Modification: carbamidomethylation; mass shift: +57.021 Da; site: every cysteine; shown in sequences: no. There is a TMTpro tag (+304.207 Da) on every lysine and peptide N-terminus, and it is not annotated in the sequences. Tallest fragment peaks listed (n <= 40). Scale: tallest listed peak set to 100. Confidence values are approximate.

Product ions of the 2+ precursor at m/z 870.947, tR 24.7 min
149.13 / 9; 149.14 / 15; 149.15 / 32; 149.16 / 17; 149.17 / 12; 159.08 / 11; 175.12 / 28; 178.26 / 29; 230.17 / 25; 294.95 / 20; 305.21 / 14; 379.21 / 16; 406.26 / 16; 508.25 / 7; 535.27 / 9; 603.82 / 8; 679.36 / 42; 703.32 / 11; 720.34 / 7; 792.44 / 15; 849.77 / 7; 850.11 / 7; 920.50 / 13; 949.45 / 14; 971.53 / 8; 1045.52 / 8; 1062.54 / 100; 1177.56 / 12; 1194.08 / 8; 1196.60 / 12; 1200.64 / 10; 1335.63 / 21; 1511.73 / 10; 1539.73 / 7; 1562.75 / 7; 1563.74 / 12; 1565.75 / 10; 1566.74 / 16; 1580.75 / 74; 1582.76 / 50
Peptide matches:
1. TSADLQTNACVTR 99%
Formula: C64[13C]7H122N20[15N]2O26S
Calculated monoisotopic mass: 1739.8797 Da
Explained intensity: 41%
Cleavages seen: 8 of 12
Protein match: Arsenite methyltransferase (As3mt, Q91WU5)
Measured neutral mass: 1739.879 Da
Order not fixed by the main ion series: S2-A3, N8-A9, C10-T12
Assigned peaks: y(1) (175.12), intact tag (305.21), b(1) (406.26), y(4) (535.27), b(4) (679.36), y(6)-NH3 (703.32), y(6) (720.34), b(5) (792.44), b(6) (920.50), y(8) (949.45), y(9)-NH3 (1045.52), y(9) (1062.54), y(10) (1177.56), y(12) (1335.63)

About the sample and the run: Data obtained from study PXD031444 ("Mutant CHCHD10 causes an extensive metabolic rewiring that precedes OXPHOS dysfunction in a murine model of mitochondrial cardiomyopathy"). The sample was taken from Mus musculus. Sample details: material: heart. Digestion protease: trypsin. Instrument used: Orbitrap Fusion Lumos. Fragmentation used: HCD.